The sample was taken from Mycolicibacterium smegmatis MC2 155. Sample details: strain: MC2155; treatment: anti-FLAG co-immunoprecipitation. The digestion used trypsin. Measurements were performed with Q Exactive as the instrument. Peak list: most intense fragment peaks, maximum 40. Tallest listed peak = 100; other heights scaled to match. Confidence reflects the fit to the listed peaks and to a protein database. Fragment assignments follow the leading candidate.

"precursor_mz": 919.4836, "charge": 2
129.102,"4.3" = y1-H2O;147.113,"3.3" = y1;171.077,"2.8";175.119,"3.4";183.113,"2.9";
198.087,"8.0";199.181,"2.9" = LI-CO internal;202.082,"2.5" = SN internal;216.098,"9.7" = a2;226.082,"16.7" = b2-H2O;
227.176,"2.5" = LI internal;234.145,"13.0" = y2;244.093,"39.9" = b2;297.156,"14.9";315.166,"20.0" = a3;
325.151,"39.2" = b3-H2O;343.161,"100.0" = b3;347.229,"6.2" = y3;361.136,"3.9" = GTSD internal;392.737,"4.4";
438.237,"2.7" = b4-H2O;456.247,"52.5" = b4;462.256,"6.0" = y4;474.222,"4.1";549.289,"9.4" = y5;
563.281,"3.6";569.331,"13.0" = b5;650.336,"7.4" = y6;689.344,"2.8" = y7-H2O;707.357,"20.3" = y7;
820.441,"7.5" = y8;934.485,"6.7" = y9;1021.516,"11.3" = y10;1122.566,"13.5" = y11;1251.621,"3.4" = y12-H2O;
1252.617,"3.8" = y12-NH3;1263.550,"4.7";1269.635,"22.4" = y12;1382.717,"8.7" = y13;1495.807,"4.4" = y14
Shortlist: {"(fo)-NTVLIFTSNLGTSDISK": "fairly high, 90%"}
Modified residues: formylation on the N-terminus; Calculated mass: 1836.9469 Da; Matched intensity: 90%; Cleavages seen: 15 of 16; Species: Mycolicibacterium smegmatis; Order not shown by the fragments: N1-T2